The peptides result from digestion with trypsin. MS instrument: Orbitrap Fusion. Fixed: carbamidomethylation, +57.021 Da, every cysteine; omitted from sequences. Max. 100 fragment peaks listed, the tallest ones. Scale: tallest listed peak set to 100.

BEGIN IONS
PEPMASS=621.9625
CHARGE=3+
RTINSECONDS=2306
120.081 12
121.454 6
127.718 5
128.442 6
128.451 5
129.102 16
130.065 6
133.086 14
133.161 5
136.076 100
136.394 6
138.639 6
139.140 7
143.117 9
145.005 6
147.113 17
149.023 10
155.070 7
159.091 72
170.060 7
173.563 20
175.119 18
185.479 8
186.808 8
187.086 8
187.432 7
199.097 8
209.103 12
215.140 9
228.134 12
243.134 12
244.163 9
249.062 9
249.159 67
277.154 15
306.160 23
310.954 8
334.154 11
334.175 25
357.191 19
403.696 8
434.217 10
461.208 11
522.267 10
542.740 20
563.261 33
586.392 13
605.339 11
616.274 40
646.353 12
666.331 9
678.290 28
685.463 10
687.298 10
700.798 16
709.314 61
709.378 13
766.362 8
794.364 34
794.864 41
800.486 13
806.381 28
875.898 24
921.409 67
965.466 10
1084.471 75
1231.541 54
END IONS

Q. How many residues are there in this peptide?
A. Its length is 14 residues.

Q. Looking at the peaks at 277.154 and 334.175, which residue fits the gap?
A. Subtraction gives 57.021, which matches the residue mass of glycine (G) (57.021).

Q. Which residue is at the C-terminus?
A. Arginine, symbol R.

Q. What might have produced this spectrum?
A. IYGIWFYDKDECVR [high]

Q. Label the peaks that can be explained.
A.
175.119 → y1
434.217 → y3
563.261 → y4
678.290 → y5
806.381 → y6
403.696 → y6²⁺
921.409 → y7
461.208 → y7²⁺
1084.471 → y8
542.740 → y8²⁺
1231.541 → y9
616.274 → y9²⁺
709.314 → y10²⁺
794.364 → y12²⁺
875.898 → y13²⁺
277.154 → b2
334.175 → b3
700.798 → y10-NH3²⁺
249.159 → a2
306.160 → WF-CO internal
334.154 → WF internal
357.191 → GIW internal
120.081 → Imm-F
136.076 → Imm-Y
159.091 → Imm-W
794.864 → y12²⁺ M+1
Probably mixed in: VGIDHVLSDEDVVQIVK (3+, m/z 622.34): y1 147.113, b5 522.267, y5 586.392, y6 685.463, y7 800.486